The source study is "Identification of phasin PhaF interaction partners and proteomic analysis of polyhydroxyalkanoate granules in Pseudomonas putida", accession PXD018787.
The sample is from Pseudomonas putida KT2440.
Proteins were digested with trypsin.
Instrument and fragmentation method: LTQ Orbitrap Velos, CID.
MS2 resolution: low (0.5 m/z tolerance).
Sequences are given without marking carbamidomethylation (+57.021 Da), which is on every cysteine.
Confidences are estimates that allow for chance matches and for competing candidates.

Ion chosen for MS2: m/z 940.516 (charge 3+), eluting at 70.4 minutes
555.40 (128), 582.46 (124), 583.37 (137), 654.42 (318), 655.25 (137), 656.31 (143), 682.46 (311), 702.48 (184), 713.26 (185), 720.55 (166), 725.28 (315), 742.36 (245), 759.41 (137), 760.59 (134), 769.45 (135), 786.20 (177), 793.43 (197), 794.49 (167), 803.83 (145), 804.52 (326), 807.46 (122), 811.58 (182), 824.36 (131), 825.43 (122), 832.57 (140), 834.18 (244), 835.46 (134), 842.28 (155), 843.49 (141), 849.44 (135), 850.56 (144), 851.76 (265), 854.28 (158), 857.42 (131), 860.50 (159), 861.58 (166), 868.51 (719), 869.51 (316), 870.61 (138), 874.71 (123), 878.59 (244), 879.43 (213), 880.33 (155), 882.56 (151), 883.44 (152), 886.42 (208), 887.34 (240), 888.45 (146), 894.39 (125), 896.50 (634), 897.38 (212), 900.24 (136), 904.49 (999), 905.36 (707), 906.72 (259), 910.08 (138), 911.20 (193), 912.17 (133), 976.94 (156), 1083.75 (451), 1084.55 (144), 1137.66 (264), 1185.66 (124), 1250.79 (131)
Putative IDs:
1. LAELAGVPAESVLPFSTGVIGEPLPVEK (confidence 0.65)
2. anything else (confidence 0.35)
Observed mass: 2818.526 Da
Ion assignments: 555.40: b6+ | 654.42: b7+ | 655.25: b7+ isotope | 682.46: y6+ | 804.52: b9-H2O+ | 811.58: y7+ | 842.28: y16++ or b17++ | 868.51: y8+ | 869.51: y8+ isotope | 1083.75: y21++ | 1137.66: y11+ or b12+ | 1250.79: b13+